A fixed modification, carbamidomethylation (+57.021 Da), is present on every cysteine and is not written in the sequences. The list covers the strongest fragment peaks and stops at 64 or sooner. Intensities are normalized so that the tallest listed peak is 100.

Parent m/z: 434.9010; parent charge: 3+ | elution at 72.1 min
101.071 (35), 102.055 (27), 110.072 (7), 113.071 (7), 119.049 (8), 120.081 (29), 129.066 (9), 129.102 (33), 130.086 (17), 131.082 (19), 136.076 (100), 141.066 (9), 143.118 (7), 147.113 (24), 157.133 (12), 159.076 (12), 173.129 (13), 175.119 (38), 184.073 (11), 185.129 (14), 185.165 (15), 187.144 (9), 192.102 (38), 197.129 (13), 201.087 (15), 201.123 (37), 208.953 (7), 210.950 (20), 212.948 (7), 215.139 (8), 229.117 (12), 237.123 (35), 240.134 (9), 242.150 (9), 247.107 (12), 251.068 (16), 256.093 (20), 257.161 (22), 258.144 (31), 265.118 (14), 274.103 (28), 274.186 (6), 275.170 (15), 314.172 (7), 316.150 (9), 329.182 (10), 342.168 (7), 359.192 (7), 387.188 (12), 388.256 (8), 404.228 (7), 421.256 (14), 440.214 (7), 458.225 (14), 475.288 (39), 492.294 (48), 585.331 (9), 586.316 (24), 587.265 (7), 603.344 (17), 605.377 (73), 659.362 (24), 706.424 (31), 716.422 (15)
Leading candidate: ASDLAELQSLQK
Est. probability: 99%
Mods: none; Molecular formula: C55H95N15O21; Calculated mass: 1301.6827 Da; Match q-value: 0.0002; From protein: phosphoenolpyruvate carboxykinase (ATP) (D9Q98_005714, A0A9D4TML4); Location: 43-54; Taxon: Chlorella vulgaris; Residues the ladder does not order: A1-S2
Peak assignments:
101.071 35 Q immonium
102.055 27 E immonium
110.072 7 ?
113.071 7 ?
119.049 8 ?
120.081 29 ?
129.066 9 ?
129.102 33 y1-H2O
130.086 17 y1-NH3
131.082 19 a2
136.076 100 ?
141.066 9 b2-H2O
143.118 7 ?
147.113 24 y1
157.133 12 ?
159.076 12 b2
173.129 13 ?
175.119 38 ?
184.073 11 ?
185.129 14 ?
185.165 15 ?
187.144 9 ?
192.102 38 ?
197.129 13 ?
201.087 15 ?
201.123 37 ?
208.953 7 ?
210.950 20 ?
212.948 7 ?
215.139 8 ?
229.117 12 ?
237.123 35 ?
240.134 9 ?
242.150 9 ?
247.107 12 ?
251.068 16 ?
256.093 20 b3-H2O
257.161 22 y2-H2O
258.144 31 y2-NH3
265.118 14 ?
274.103 28 b3
274.186 6 ?
275.170 15 y2
314.172 7 int(LAE)
316.150 9 int(SDL)
329.182 10 int(LQS)
342.168 7 ?
359.192 7 a4
387.188 12 b4
388.256 8 y3
404.228 7 ?
421.256 14 ?
440.214 7 b5-H2O
458.225 14 b5
475.288 39 y4
492.294 48 ?
585.331 9 y5-H2O
586.316 24 y5-NH3
587.265 7 b6
603.344 17 y5
605.377 73 ?
659.362 24 ?
706.424 31 ?
716.422 15 y6

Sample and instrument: Sample from Chlorella vulgaris. The study compares protein extraction from the green alga Chlorella vulgaris by classical microwave treatment and by a self-developed spark discharge (plasma), and looks at protein modifications to judge which method is gentler. Proteins were recovered from the supernatant and the pellet, processed either directly after treatment or after 2 h incubation on ice. Sample details: material: whole cells; treatment: spark discharge; extract: pellet; time: directly processed. Digestion of the proteins employed trypsin. Acquisition: HCD on Q Exactive.